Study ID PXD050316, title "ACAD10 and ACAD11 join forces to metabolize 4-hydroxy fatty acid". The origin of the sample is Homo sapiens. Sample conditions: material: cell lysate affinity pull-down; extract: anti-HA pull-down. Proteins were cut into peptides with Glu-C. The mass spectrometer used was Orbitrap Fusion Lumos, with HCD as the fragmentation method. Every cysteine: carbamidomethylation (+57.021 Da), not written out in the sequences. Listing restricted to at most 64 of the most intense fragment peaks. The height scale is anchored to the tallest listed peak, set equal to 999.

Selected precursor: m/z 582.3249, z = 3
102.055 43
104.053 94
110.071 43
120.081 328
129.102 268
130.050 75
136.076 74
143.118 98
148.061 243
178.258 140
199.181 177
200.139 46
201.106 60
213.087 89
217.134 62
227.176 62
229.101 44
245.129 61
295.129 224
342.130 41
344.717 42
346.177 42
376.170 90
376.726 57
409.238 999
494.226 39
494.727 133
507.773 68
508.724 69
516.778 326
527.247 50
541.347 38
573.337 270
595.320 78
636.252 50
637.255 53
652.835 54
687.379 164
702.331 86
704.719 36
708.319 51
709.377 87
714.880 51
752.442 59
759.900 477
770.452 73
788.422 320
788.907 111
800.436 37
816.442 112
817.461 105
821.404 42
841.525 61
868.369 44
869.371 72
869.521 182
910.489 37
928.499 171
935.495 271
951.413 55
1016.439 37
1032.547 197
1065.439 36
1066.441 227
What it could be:
1) LLTLDEKDPRRLFE	secure, 99%
Elemental formula: C78H129N21O24 | Monoisotopic mass: 1743.9519 Da | Mass error: +0.5 ppm | Explained intensity: 43% | Cleavages seen: 8 of 13 | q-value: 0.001 | From protein: Small ribosomal subunit protein uS4 (RPS9, P46781) | Location: 60-73 | Precursor neutral mass: 1743.953 Da
Marked peaks: 102.055 (immonium E), 120.081 (immonium F), 130.050 (y1-H2O), 148.061 (y1), 199.181 (a2), 213.087 (DP internal), 227.176 (b2), 295.129 (y2), 409.238 (y6(2+)), 595.320 (y9(2+)), 652.835 (y10(2+)), 709.377 (y11(2+)), 759.900 (y12(2+)), 800.436 (y6-NH3), 816.442 (y13(2+)), 817.461 (y6), 910.489 (b8-H2O), 928.499 (b8)